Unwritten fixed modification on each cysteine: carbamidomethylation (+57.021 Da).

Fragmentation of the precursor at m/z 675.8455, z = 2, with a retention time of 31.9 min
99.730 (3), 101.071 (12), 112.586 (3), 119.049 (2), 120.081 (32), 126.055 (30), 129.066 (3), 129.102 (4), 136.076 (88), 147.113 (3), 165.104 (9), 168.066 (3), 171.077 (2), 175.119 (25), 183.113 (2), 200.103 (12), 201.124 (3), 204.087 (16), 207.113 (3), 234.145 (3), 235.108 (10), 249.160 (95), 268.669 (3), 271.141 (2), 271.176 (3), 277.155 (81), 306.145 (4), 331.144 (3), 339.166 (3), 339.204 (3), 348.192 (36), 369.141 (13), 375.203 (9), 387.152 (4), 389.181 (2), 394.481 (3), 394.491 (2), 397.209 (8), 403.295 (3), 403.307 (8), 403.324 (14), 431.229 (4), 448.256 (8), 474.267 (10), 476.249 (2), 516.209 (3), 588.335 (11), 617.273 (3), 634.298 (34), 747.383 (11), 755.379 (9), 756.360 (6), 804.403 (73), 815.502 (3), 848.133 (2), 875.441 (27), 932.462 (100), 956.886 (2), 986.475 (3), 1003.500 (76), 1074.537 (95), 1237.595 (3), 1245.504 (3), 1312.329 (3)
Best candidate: LYAAGAGLCVAER, 99%
Modifications: only the fixed ones
Formula: C58H95N17O18S
Mass error: +0.2 ppm
Backbone bonds with an ion: 10 of 12
Interpreted peaks:
- int(AG-CO), 101.071
- int(AG), 129.066
- Y immonium, 136.076
- y1+, 175.119
- int(AAG), 200.103
- int(YA-CO), 207.113
- int(YA), 235.108
- a2+, 249.160
- int(AAGA), 271.141
- b2+, 277.155
- int(YAA), 306.145
- int(GLC), 331.144
- b3+, 348.192
- a5+, 448.256
- y4+, 474.267
- b5+, 476.249
- y5-NH3+, 617.273
- y5+, 634.298
- y6+, 747.383
- y7+, 804.403
- y8+, 875.441
- y9+, 932.462
- y10-NH3+, 986.475
- y10+, 1003.500
- y11+, 1074.537
- y12+, 1237.595

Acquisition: The origin of the sample is Homo sapiens. Experimental condition: strain: U2OS expressing HA-RelA; material: HA-RelA immunoprecipitate from cell lysate; genotype: stable HA-RelA expression; extract: TiO2 phosphopeptide enrichment; medium: DMEM with 10% fetal bovine serum. The peptides result from digestion with trypsin. The instrument in this experiment was Q Exactive HF; ions were fragmented by CID.